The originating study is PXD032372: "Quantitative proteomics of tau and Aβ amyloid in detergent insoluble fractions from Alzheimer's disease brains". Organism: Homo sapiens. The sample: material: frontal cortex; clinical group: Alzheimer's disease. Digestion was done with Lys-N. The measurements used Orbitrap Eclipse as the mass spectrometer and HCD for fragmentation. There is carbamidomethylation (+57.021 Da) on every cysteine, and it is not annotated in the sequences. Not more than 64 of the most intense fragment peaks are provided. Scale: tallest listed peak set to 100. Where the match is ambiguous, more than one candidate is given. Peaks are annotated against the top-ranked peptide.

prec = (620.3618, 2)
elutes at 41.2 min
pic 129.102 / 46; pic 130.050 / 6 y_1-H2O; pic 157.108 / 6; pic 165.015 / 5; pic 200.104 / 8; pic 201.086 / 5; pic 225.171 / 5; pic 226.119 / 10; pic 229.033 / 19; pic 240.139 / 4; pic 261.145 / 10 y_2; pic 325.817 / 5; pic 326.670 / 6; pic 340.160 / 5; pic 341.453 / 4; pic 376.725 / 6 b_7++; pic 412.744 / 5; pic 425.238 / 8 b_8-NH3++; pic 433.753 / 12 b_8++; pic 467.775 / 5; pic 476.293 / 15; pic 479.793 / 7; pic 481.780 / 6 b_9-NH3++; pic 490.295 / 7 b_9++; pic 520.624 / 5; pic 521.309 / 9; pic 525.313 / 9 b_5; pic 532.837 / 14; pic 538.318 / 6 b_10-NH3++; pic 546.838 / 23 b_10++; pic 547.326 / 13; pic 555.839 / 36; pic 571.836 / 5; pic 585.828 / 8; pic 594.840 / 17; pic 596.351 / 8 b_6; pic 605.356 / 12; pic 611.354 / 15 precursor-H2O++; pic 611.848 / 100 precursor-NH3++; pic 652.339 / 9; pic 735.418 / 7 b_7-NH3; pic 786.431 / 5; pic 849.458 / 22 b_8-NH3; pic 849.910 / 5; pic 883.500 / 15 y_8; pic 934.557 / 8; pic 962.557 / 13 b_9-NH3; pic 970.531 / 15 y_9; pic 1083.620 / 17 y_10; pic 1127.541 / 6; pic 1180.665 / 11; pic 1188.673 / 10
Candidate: RLSPAARNILE, almost certain
Calculated mass: 1238.7095 Da
Matched intensity: 48%
Bonds covered: 9 of 10
Taxon: Homo sapiens
Measured neutral mass: 1238.709 Da
Peptide ends: one end was not made by the enzyme
Residues whose order the peaks leave open: P4-A5